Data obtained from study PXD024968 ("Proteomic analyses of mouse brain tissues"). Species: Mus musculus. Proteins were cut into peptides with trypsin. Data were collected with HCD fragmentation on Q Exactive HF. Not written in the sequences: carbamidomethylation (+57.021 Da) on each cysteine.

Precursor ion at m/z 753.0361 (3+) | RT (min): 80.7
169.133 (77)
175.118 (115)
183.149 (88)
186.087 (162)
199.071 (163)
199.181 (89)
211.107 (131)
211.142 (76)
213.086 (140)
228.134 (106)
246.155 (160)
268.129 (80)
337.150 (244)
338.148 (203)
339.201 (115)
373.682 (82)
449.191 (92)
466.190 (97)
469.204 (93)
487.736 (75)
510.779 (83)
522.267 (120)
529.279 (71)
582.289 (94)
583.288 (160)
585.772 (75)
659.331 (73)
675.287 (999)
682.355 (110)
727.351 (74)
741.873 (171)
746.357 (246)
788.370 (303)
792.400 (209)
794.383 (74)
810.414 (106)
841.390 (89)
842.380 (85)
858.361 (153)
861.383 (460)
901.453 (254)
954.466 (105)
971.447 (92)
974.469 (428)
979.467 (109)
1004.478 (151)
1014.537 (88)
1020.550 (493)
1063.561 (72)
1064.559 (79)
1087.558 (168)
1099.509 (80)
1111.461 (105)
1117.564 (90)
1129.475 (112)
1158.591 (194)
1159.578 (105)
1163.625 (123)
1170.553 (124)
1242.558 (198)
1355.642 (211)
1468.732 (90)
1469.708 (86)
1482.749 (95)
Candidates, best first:
* [-17.0265]-QNKDLM[+15.9949]ELQALIDSHFEAR (99%)
Mods: cyclisation to pyroglutamate on the N-terminus and oxidation on M6
Formula: C97H153N27O33S
Calculated mass: 2256.0845 Da
Explained intensity: 31%
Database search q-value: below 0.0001
Source protein: Troponin T, fast skeletal muscle (Tnnt3, Q9QZ47)
Position in protein: 78-96
Measured neutral mass: 2256.086 Da
Residues whose order the peaks leave open: Q1-D4, M6-E7, F16-E17
Ions assigned:
- 175.118: y(1)
- 246.155: y(2)
- 337.150: b(3)-NH3
- 373.682: y(6)++
- 469.204: b(4)
- 487.736: y(8)++
- 522.267: y(4)
- 582.289: b(5)
- 585.772: b(10)++
- 659.331: y(5)
- 746.357: y(6)
- 858.361: b(7)
- 861.383: y(7)
- 971.447: b(8)
- 974.469: y(8)
- 1087.558: y(9)
- 1099.509: b(9)
- 1158.591: y(10)
- 1170.553: b(10)